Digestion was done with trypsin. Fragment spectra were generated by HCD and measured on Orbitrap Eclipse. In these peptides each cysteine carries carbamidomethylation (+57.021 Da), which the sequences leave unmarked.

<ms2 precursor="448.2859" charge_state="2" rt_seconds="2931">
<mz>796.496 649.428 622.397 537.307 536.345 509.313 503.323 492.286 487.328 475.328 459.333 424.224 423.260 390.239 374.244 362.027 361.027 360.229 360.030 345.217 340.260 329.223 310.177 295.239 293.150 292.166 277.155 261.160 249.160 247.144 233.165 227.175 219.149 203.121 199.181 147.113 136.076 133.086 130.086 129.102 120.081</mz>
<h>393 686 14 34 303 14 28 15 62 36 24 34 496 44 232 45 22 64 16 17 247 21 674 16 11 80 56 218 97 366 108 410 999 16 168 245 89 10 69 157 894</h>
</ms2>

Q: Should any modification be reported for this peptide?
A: No modifications to list.

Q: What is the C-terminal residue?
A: K = lysine.

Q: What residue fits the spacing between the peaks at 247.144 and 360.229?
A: Here the gap is 113.085, a match for leucine or isoleucine (L/I) with its residue mass of 113.084.

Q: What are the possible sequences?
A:
#1 VFLILYK, confident

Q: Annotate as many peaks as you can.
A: y1 (147.113), y2 (310.177), y3 (423.260), y4 (536.345), y5 (649.428), y6 (796.496), b2 (247.144), b3 (360.229), y1-H2O (129.102), y1-NH3 (130.086), y2-H2O (292.166), y2-NH3 (293.150), y6-NH3^2 (390.239), a2 (219.149), int(LI-CO) (199.181), int(LI) (227.175), int(FL-CO) (233.165), int(LY-CO) (249.160), int(FL) (261.160), int(LY) (277.155), int(LIL) (340.260), int(FLI) (374.244), int(FLIL) (487.328), int(LILY) (503.323), Imm-F (120.081), Imm-Y (136.076)

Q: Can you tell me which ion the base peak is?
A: The peak at m/z 219.149 is assigned to a2, which represents the first 2 residues (VF), charge 1+, minus CO.